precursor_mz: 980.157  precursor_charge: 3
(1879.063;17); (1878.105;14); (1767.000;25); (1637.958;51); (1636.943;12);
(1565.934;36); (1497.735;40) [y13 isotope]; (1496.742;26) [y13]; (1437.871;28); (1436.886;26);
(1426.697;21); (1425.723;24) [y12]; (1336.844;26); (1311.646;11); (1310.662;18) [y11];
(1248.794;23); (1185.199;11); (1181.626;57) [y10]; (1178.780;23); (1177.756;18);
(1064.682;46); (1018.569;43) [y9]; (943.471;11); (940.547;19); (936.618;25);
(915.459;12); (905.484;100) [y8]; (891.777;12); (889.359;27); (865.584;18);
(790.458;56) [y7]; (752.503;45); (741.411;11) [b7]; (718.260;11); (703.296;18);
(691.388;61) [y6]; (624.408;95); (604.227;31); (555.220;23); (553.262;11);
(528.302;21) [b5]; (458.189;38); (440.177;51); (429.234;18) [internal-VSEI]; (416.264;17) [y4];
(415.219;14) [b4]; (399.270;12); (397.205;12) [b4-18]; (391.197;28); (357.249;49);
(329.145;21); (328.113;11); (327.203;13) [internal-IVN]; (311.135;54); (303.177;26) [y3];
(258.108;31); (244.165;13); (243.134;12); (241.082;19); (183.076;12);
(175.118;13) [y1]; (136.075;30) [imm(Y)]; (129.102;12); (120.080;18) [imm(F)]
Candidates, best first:
1. VVSEIVNPNDFEVADEYLDVFQIGAR (99%)
Molecular formula: C132H200N32O44 | Calculated mass: 2937.4396 Da | Explained intensity: 36% | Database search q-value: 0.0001 | Observed mass: 2937.449 Da | Termini: one end was not made by the enzyme

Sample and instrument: Source organism: Staphylococcus aureus. 100 µg protein reduced (DTT), alkylated (iodoacetamide), trypsin digested, C18 cleaned; 500 ng on 50 cm PepMap C18 nanoLC, 155 min gradient; Orbitrap Fusion Lumos DDA, HCD, MS1 120k, MS2 30k. Digestion protease: trypsin. Analysis was carried out on Orbitrap Fusion Lumos.